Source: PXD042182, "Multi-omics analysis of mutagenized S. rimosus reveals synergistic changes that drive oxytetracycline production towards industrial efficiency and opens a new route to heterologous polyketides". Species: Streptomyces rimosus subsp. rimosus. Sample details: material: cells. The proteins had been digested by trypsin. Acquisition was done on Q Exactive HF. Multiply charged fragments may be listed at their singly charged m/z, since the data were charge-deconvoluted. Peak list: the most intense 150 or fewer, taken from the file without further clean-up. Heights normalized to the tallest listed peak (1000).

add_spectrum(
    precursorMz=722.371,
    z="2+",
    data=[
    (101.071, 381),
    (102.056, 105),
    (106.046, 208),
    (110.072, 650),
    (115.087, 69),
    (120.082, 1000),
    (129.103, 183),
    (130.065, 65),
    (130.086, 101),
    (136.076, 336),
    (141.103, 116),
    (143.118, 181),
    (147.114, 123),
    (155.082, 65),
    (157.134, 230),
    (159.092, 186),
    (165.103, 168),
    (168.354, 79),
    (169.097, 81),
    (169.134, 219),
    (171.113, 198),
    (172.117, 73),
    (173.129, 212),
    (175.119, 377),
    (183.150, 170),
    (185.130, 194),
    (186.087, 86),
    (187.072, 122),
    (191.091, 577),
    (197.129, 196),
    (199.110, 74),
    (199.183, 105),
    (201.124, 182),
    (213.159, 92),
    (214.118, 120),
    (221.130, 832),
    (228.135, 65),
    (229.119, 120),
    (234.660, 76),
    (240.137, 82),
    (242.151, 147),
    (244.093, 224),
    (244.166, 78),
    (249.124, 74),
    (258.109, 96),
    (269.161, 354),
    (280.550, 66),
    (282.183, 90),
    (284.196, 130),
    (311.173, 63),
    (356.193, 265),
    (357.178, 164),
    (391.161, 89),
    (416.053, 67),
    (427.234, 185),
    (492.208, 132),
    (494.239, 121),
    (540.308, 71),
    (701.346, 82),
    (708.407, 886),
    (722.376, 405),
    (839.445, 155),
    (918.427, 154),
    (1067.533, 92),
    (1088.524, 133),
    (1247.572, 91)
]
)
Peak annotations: 120.082 F immonium, 708.407 y7, 221.130 a2, 110.072 H immonium, 101.071 Q immonium, 269.161 y2, 356.193 y3, 427.234 y4, 357.178 int(QDL), 839.445 y8, 492.208 b4, 282.183 int(PAI), 391.161 int(FQD), 249.124 b2, 540.308 y5
Ranking:
  TFQDLMPAIASHL (confidence 99%)
Formula: C65H102N16O19S | Theoretical neutral mass: 1442.7228 Da | Explained intensity: 41% | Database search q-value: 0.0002 | Protein: Stress response protein SCP2 (yceC1, A0ABY3YVC0) | Position in protein: 181-193 | Taxon: Streptomyces rimosus | Neutral mass: 1442.727 Da | Stretches of unproven order: T1-F2, Q3-D4, P7-A8, H12-L13